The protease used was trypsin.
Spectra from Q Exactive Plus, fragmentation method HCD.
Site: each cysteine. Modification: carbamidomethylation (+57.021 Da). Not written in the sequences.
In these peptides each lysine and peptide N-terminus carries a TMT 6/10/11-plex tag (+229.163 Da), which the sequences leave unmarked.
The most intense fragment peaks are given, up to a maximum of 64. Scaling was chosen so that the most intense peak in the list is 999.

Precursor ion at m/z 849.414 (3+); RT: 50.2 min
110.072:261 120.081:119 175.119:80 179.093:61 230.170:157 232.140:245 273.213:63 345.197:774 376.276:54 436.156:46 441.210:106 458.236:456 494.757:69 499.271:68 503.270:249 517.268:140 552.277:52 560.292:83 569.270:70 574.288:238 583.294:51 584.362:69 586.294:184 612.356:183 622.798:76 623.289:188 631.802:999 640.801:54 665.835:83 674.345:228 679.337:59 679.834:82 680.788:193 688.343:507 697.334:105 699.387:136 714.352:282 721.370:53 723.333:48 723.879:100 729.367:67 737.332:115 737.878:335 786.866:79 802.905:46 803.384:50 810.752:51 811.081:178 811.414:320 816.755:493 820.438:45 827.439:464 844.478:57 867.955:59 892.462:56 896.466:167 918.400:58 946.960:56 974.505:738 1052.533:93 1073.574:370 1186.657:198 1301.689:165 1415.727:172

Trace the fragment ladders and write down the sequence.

The precursor at m/z 849.414 with charge 3+ has a neutral mass of 2545.220 Da.

The y-ion series, read from the C-terminus, with a start of 19.018 (water plus a proton):
y1 175.119: +156.101 = R
y2 232.140: +57.021 = G
y4 458.236: +226.096 = a mass that would fit E + P
y5 586.294: +128.058 = Q
y6 714.352: +128.058 = Q
y8 974.505: +260.153 = a mass that would fit F + L/I
y9 1073.574: +99.069 = V
y10 1186.657: +113.083 = L/I
y11 1301.689: +115.032 = D
y12 1415.727: +114.038 = N
Beyond the last y ion, up to the whole peptide (MH+): 1130.50 = unidentified residues

b-ion series, N-terminus onward, starting at 1.007 (a proton):
b1 345.197: +344.190 = D with the terminal +229.16
b3 499.271: +154.074 = a mass that would fit G + P
b4 612.356: +113.085 = L/I
b5 699.387: +87.031 = S
b6 827.439: +128.052 = Q

b 827.439 plus y 1415.727 differs from the neutral mass plus two protons by 304.07 = unidentified residues

Combined: D[gap 154.074]LSQ[gap 304.07]NDLV[gap 260.153]QQ[gap 226.096]GR. These steps give only the mass of each gap. L is written for L/I.

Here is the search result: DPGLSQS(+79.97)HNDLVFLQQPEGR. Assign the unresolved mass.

PG weighs 154.074, for the gap of 154.074.
S(+79.97)H weighs 304.057, for the gap of 304.07.
FL weighs 260.152, for the gap of 260.153.
PE weighs 226.095, for the gap of 226.096.
Peptide mass: 2545.217 Da (calculated).

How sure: 95%
Explained peaks: 110.072 immonium H, 120.081 immonium F, 175.119 y1, 230.170 tag ion, 232.140 y2, 345.197 b1, 441.210 y4-NH3, 458.236 y4, 499.271 b3, 517.268 b8-H3PO4^2, 569.270 y5-NH3, 574.288 b9-H3PO4^2, 584.362 a4, 586.294 y5, 612.356 b4, 631.802 b10-H3PO4^2, 680.788 b10^2, 688.343 b11-H3PO4^2, 699.387 b5, 714.352 y6, 737.332 b11^2, 737.878 b12-H3PO4^2, 786.866 b12^2, 811.414 b13-H3PO4^2, 816.755 precursor-H3PO4^3, 827.439 b6, 867.955 b14-H3PO4^2, 896.466 b7-H3PO4, 974.505 y8, 1052.533 y19-H3PO4^2, 1073.574 y9, 1186.657 y10, 1301.689 y11, 1415.727 y12